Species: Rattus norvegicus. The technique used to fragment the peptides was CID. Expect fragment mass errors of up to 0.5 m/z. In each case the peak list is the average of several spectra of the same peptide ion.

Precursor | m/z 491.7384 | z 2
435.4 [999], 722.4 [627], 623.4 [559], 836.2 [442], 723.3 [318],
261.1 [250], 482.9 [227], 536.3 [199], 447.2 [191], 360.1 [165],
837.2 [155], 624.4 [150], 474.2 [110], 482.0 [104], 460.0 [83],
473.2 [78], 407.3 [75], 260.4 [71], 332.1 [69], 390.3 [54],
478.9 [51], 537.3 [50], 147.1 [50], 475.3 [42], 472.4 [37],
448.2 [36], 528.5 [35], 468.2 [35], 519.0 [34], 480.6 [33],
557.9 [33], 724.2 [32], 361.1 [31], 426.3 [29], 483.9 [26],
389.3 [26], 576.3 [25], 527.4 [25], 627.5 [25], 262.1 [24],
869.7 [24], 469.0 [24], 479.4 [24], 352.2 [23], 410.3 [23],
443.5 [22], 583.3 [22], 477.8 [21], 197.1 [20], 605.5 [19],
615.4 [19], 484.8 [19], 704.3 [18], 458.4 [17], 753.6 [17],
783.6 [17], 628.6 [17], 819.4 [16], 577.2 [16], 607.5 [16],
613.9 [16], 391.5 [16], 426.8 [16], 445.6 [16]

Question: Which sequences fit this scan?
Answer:
1. M[Oxidation]IVSGSGGMK (99%)

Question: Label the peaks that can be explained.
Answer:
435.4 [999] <unknown>, 722.4 [627] <y8>, 623.4 [559] <y7>, 836.2 [442] <b9>, 723.3 [318] <y8 M+1>,
261.1 [250] <b2>, 482.9 [227] <p-H2O++>, 536.3 [199] <y6>, 447.2 [191] <b4>, 360.1 [165] <b3>,
837.2 [155] <b9 M+1>, 624.4 [150] <y7 M+1>, 474.2 [110] <unknown>, 482.0 [104] <unknown>, 460.0 [83] <unknown>,
473.2 [78] <unknown>, 407.3 [75] <unknown>, 260.4 [71] <unknown>, 332.1 [69] <a3>, 390.3 [54] <unknown>,
478.9 [51] <unknown>, 537.3 [50] <y6 M+1>, 147.1 [50] <y1>, 475.3 [42] <unknown>, 472.4 [37] <unknown>,
448.2 [36] <b4 M+1>, 528.5 [35] <unknown>, 468.2 [35] <unknown>, 519.0 [34] <unknown>, 480.6 [33] <unknown>,
557.9 [33] <unknown>, 724.2 [32] <unknown>, 361.1 [31] <b3 M+1>, 426.3 [29] <unknown>, 483.9 [26] <unknown>,
389.3 [26] <unknown>, 576.3 [25] <unknown>, 527.4 [25] <unknown>, 627.5 [25] <unknown>, 262.1 [24] <unknown>,
869.7 [24] <unknown>, 469.0 [24] <unknown>, 479.4 [24] <unknown>, 352.2 [23] <unknown>, 410.3 [23] <unknown>,
443.5 [22] <unknown>, 583.3 [22] <unknown>, 477.8 [21] <unknown>, 197.1 [20] <unknown>, 605.5 [19] <unknown>,
615.4 [19] <unknown>, 484.8 [19] <unknown>, 704.3 [18] <unknown>, 458.4 [17] <unknown>, 753.6 [17] <unknown>,
783.6 [17] <unknown>, 628.6 [17] <unknown>, 819.4 [16] <unknown>, 577.2 [16] <unknown>, 607.5 [16] <unknown>,
613.9 [16] <unknown>, 391.5 [16] <unknown>, 426.8 [16] <unknown>, 445.6 [16] <unknown>